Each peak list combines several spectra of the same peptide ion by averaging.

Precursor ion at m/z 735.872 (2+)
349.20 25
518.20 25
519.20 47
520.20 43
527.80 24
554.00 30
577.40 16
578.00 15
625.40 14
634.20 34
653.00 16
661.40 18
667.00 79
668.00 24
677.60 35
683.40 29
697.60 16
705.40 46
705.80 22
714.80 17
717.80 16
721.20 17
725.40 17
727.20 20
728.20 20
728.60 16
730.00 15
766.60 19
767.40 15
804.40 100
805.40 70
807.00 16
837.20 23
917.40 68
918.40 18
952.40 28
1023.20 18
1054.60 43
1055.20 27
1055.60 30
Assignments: 349.20 = y3+, 519.20 = y5+, 527.80 = y10++, 554.00 = b5+, 577.40 = y11++, 634.20 = y6+, 667.00 = b6+, 668.00 = b6+ iso1, 705.40 = y7+, 804.40 = y8+, 837.20 = b8+, 917.40 = y9+, 918.40 = y9+ iso1, 952.40 = b9+, 1054.60 = y10+
Candidates:
- GMEVHIVADAVSSR (prob. 99%)
Modifications: none; Formula: C61H103N19O21S; Theoretical neutral mass: 1469.7297 Da; Share of listed intensity explained: 52%; Species: Danio rerio; Residues the ladder does not order: G1-E3, A10-V11, S12-R14

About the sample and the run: organism=Danio rerio. Fragmentation | CID. Fragments were measured at unit resolution, so match them within 0.5 m/z.